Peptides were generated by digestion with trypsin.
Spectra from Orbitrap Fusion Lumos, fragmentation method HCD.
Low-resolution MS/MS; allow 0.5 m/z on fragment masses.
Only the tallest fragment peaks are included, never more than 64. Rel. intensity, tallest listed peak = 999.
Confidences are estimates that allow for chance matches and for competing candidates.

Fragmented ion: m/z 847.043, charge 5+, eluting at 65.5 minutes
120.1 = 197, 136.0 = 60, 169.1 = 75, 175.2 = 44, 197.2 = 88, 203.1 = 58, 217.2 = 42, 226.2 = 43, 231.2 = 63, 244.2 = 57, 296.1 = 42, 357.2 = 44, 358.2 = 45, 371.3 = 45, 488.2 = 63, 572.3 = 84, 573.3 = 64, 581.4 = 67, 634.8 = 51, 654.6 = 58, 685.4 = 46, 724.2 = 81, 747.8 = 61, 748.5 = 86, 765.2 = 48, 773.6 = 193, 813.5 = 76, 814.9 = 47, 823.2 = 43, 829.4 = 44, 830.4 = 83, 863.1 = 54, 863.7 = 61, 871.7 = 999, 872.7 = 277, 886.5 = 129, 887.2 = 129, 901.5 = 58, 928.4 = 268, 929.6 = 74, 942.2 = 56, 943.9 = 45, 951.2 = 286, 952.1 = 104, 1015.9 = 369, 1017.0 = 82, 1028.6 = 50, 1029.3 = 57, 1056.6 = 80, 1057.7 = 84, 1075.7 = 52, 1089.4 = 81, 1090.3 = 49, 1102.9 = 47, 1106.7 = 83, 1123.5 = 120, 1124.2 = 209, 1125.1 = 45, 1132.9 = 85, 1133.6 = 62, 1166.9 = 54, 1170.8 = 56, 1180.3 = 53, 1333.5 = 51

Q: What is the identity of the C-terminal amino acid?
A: Arginine (R)

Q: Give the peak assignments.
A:
imm. F	120.1
imm. Y	136.0
y1+	175.2
a2+	203.1
b2+	231.2
y3+	371.3
y5+	572.3
y6+	685.4
y12++	724.2
b14++	747.8
y13++	773.6
y7+	813.5
y14++	823.2
b15++	829.4
y15++	871.7
b16++	886.5
y8+	928.4
y8+ 13C	929.6
b17++	951.2
b18++	1015.9
y9+	1056.6
b19++	1089.4
b20-H2O++	1123.5
b20++	1132.9

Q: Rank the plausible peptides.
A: VMVTSHLGRPTEGEYNEEFSLLPVVNYLKDKLSNPVR
Est. probability: 0.99

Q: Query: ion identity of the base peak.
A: m/z 871.7 = y15++; the last 15 residues (PVVNYLKDKLSNPVR), charge 2+.

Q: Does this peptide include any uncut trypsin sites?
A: It contains 2, located after K29 and K31.